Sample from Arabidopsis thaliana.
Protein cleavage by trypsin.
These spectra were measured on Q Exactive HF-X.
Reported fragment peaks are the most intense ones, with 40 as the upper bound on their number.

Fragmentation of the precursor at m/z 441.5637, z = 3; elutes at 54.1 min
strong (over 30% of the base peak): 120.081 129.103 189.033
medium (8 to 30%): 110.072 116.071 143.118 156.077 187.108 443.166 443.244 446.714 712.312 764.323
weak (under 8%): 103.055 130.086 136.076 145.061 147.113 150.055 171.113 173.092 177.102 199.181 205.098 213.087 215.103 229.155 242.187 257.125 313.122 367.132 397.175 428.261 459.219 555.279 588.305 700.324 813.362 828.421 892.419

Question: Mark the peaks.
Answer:
156.077,y1 +H
257.125,y2 +T
459.219,y4 +TT
764.323,y7 +GTM(+15.99)
892.419,y8 +K
446.714,y8²⁺
588.305,y11²⁺ +GII
205.098,b2 +FG
700.324,y7-CH4SO
828.421,y8-CH4SO
177.102,a2
143.118,internal GI-CO
171.113,internal GI
242.187,internal IK
110.072,imm H
120.081,imm F

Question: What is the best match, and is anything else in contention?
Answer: FGIIKGTM(+15.99)TTTH, 99%

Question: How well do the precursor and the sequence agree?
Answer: Against the calculated m/z of 441.5640, the error is -0.6 ppm.

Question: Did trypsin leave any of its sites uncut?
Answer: 1 in total, after K5.